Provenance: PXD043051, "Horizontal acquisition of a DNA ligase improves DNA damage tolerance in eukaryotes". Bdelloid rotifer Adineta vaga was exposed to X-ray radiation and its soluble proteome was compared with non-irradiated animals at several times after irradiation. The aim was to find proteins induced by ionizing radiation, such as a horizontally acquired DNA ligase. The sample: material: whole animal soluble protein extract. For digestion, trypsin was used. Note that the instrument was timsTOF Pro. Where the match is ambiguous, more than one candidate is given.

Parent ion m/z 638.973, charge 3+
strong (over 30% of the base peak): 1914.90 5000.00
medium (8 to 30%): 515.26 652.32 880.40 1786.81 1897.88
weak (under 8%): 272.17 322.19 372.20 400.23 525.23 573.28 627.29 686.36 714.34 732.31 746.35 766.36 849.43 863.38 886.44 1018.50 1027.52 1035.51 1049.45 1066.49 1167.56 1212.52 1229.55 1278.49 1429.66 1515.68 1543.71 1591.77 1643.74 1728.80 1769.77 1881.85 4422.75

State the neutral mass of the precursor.
Mass (neutral) 1913.897 Da, computed as (m/z − 1.00728) × 3.

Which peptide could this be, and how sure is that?
KGWNSLYWNNHDQPR
Match confidence: confident

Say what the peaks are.
1914.90 is precursor; 880.40 is y7; 1786.81 is y14; 652.32 is y5; 515.26 is y4; 1229.55 is y9; 766.36 is y6; 1066.49 is y8; 1515.68 is b12; 849.43 is b7; 686.36 is b6; 1543.71 is y12; 400.23 is y3; 1429.66 is y11; 863.38 is y7-NH3; 372.20 is b3; 1769.77 is y14-NH3; 272.17 is y2; 1049.45 is y8-NH3; 1035.51 is b8; 1212.52 is y9-NH3; 525.23 is y8-NH3^2; 573.28 is b5; 1643.74 is b13

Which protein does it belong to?
Glycosyl hydrolase family 13 catalytic domain-containing protein (EDS130_LOCUS17305, A0A814KB51, Adineta ricciae), residues 320 to 334; the same sequence is also encoded elsewhere (other genes: 18).

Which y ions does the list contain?
y2, y3, y4, y5, y6, y7, y8, y9, y11, y12 and y14.

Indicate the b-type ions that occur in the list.
b3, b5, b6, b7, b8, b12 and b13.

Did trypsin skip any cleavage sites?
1 altogether: after K1.